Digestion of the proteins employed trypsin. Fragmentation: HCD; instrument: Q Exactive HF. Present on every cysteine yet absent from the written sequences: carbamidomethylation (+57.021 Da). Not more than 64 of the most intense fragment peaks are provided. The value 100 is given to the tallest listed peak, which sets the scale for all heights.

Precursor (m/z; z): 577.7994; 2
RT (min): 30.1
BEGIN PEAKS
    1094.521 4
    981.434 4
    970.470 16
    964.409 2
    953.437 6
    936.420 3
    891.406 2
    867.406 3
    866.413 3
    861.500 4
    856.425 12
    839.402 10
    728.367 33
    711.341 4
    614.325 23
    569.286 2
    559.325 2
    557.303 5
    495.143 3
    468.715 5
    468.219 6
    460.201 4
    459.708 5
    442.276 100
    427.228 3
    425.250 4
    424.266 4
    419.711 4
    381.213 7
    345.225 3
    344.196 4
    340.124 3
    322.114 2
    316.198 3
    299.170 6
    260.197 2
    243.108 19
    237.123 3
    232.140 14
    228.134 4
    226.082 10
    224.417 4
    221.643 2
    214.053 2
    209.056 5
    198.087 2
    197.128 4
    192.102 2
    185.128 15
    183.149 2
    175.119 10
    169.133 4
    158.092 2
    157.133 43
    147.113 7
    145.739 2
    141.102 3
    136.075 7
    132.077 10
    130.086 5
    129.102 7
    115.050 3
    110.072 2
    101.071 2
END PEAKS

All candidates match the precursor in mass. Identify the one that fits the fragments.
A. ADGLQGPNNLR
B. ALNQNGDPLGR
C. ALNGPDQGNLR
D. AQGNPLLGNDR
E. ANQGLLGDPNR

B (ALNQNGDPLGR). The b and y ion matches total 2 for A, 12 for B, 6 for C, 3 for D and 1 for E.

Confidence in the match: very high
Annotated peaks: [(175.12, "y1"), (232.14, "y2"), (345.23, "y3"), (442.28, "y4"), (557.30, "y5"), (614.33, "y6"), (728.37, "y7"), (856.43, "y8"), (970.47, "y9"), (185.13, "b2"), (299.17, "b3"), (427.23, "b4"), (158.09, "y1-NH3"), (424.27, "y4-H2O"), (425.25, "y4-NH3"), (711.34, "y7-NH3"), (839.40, "y8-NH3"), (419.71, "y8-H2O++"), (953.44, "y9-NH3"), (157.13, "a2"), (569.29, "parent-NH3++"), (228.13, "int LN"), (243.11, "int NQ"), (101.07, "Imm-Q")]